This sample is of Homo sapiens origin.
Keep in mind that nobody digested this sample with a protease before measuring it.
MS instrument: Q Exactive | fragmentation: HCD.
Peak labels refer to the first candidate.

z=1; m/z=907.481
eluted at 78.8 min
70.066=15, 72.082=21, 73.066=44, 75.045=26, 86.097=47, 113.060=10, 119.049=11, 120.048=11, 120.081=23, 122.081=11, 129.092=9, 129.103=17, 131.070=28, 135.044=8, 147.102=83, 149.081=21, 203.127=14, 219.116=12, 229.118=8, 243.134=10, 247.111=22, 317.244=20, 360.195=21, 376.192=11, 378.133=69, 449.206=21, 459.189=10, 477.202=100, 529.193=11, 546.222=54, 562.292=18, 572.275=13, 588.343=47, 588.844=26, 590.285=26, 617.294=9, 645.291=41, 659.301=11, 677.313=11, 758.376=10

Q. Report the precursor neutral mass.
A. Using (m/z − 1.00728) × 1, the mass is 906.474 Da.

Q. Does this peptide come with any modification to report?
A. Yes, this peptide has oxidation on M3.

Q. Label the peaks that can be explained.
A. 378.133 [b3], 477.202 [b4], 590.285 [b5], 677.313 [b6], 459.189 [b4-18], 572.275 [b5-18], 659.301 [b6-18], 758.376 [b7-18], 449.206 [a4], 562.292 [a5], 360.195 [internal M(+15.99)VI], 72.082 [immonium V], 86.097 [immonium L/I]

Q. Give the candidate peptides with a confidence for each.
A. {"TEM(+15.99)VISVL": 0.98}

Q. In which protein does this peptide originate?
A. Anaphase-promoting complex subunit 5 (ANAPC5, Q9UJX4), residues 577 to 584.